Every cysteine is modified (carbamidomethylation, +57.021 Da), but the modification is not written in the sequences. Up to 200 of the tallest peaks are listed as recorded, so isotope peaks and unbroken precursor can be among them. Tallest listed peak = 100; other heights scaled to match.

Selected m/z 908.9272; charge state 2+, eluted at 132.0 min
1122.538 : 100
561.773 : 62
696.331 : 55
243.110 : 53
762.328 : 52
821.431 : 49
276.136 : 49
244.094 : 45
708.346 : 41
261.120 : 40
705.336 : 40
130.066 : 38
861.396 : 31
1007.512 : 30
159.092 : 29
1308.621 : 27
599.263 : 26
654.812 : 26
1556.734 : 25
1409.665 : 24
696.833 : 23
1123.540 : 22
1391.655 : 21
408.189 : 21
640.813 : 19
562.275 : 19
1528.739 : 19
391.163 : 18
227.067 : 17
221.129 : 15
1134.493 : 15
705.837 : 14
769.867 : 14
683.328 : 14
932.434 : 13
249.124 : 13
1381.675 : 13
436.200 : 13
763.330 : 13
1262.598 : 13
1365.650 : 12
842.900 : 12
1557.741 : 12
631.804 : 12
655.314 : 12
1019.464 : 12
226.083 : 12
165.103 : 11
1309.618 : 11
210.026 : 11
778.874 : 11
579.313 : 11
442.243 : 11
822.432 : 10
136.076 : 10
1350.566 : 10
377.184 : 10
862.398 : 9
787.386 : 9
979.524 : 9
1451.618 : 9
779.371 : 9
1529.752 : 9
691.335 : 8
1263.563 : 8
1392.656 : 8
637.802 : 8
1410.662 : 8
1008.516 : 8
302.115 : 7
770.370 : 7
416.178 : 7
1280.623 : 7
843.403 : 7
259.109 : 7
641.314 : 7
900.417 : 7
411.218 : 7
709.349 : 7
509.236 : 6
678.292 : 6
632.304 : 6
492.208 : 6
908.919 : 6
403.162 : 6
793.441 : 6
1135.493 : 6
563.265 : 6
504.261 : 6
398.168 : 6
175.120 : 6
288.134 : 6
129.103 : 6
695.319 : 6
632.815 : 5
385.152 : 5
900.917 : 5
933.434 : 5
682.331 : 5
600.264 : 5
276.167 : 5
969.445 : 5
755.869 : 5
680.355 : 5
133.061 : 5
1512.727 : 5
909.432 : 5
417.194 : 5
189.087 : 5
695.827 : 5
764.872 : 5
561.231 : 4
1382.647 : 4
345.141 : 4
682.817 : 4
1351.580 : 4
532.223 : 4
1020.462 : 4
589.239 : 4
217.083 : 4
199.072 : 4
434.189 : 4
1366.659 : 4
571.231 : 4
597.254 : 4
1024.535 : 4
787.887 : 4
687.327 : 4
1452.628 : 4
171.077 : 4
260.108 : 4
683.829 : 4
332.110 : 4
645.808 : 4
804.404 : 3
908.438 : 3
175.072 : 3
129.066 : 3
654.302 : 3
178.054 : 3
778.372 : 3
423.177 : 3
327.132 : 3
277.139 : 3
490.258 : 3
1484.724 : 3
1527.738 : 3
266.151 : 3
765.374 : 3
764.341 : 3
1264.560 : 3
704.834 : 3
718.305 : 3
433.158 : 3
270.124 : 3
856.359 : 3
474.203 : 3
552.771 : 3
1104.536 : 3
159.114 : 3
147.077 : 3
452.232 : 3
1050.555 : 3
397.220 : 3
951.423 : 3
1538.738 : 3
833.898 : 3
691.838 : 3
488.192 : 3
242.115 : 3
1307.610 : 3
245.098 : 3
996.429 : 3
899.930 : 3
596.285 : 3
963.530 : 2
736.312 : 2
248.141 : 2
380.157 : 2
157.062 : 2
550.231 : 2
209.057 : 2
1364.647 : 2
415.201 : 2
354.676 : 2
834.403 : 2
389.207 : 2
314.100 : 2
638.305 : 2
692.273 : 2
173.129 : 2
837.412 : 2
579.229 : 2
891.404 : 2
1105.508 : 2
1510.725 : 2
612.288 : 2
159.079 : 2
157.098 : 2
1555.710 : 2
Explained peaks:
133.061: y1 +N
261.120: y2 +Q
408.189: y3 +F
509.236: y4 +T
695.319: y5 +W
996.429: y7 +WD
157.098: b2 +GV
442.243: b4 +ER
708.346: b6 +HE
821.431: b7 +I
411.218: b7(2+)
1007.512: b8 +W
504.261: b8(2+)
1122.538: b9 +D
561.773: b9(2+)
1308.621: b10 +W
654.812: b10(2+)
1409.665: b11 +T
705.336: b11(2+)
1556.734: b12 +F
778.874: b12(2+)
842.900: b13(2+) +Q
243.110: y2-H2O
244.094: y2-NH3
391.163: y3-NH3
492.208: y4-NH3
678.292: y5-NH3
804.404: b7-NH3
1104.536: b9-H2O
1105.508: b9-NH3
552.771: b9-H2O(2+)
645.808: b10-H2O(2+)
1391.655: b11-H2O
696.331: b11-H2O(2+)
769.867: b12-H2O(2+)
833.898: b13-H2O(2+)
129.103: a2
680.355: a6
1280.623: a10
1381.675: a11
1528.739: a12
899.930: parent-H2O(2+)
900.417: parent-NH3(2+)
221.129: int(TF-CO)
248.141: int(FQ-CO)
249.124: int(TF)
270.124: int(WT-H2O)
276.136: int(FQ)
288.134: int(WT)
302.115: int(WD)
377.184: int(TFQ)
385.152: int(DWT-H2O)
403.162: int(DWT)
415.201: int(IWD)
488.192: int(WDW)
550.231: int(DWTF)
563.265: int(WTFQ)
589.239: int(WDWT)
159.092: W immonium
245.098: y2-NH3 13C
277.139: int(FQ) 13C
562.275: b9(2+) 13C
655.314: b10(2+) 13C
696.833: b11-H2O(2+) 13C
705.837: b11(2+) 13C
709.349: b6 13C
770.370: b12-H2O(2+) 13C
779.371: b12(2+) 13C
822.432: b7 13C
834.403: b13-H2O(2+) 13C
843.403: b13(2+) 13C
900.917: parent-NH3(2+) 13C
1008.516: b8 13C
1123.540: b9 13C
1309.618: b10 13C
1392.656: b11-H2O 13C
1410.662: b11 13C
1529.752: a12 13C
1557.741: b12 13C
Peptide call: GVERHEIWDWTFQN
Match confidence: 99%
PTMs: none; Theoretical neutral mass: 1815.8329 Da; Matched intensity: 61%; Cleavages seen: 10 of 13; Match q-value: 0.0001; Source protein: Lectin-like protein At1g53070 (At1g53070, Q9LNN2); Organism: Arabidopsis thaliana

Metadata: The sample was prepared from Arabidopsis thaliana. The digest was prepared with trypsin. Analysis was carried out on Q Exactive.